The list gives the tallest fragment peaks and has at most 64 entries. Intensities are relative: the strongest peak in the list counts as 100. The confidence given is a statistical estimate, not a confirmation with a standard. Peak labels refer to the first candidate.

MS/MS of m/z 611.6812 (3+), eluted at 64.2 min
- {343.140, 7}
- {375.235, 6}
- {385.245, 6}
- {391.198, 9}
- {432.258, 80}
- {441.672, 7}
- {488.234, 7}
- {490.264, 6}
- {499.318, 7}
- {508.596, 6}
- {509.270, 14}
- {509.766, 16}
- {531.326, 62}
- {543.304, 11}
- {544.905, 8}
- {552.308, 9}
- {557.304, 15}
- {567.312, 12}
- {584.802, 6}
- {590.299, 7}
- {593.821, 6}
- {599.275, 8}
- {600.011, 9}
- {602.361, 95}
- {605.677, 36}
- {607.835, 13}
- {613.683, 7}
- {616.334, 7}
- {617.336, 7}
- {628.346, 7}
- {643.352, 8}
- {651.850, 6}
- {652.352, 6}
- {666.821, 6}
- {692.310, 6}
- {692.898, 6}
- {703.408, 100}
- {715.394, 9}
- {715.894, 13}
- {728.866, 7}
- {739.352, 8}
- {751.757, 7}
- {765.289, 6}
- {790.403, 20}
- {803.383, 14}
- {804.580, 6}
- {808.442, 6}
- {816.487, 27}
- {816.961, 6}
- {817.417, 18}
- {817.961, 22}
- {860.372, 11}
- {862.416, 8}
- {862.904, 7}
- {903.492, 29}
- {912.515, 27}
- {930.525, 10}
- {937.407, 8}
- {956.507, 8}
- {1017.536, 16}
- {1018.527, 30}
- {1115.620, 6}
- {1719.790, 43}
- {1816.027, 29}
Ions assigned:
375.235 → y(3) +VTR
432.258 → y(4) +G
531.326 → y(5) +V
602.361 → y(6) +A
703.408 → y(7) +T
816.487 → y(8) +L
930.525 → y(9) +N
816.961 → y(16)^2
790.403 → b(8)
903.492 → b(9) +L
1017.536 → b(10) +N
509.270 → b(10)^2
616.334 → b(12)^2 +LT
651.850 → b(13)^2 +A
912.515 → y(9)-H2O
715.394 → y(14)-H2O^2
715.894 → y(14)-NH3^2
808.442 → y(16)-NH3^2
557.304 → b(11)-NH3^2
607.835 → b(12)-NH3^2
643.352 → b(13)-NH3^2
605.677 → precursor-H2O^3
385.245 → int. LTAV
391.198 → int. YLN
652.352 → b(13)^2 iso1
Hits:
- SLGKPGSYLNLTAVGVTR, almost certain
Modified residues: none
Molecular formula: C81H137N23O25
Monoisotopic mass: 1832.0156 Da
Precursor mass error: +3.4 ppm
Intensity explained: 61%
Protein: Iron complex outermembrane recepter protein (SAMN05444388_101451, A0A1M5GK54)
Taxon: Flavobacterium johnsoniae
Observed mass: 1832.022 Da
Specificity: one end was not made by the enzyme
Order taken from the database: S1-L2, G3-Y8, V16-R18

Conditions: Organism of origin: Flavobacterium johnsoniae. Conditions of this sample: medium: CYE medium. The protease here was trypsin. The mass spectrometer was timsTOF Pro.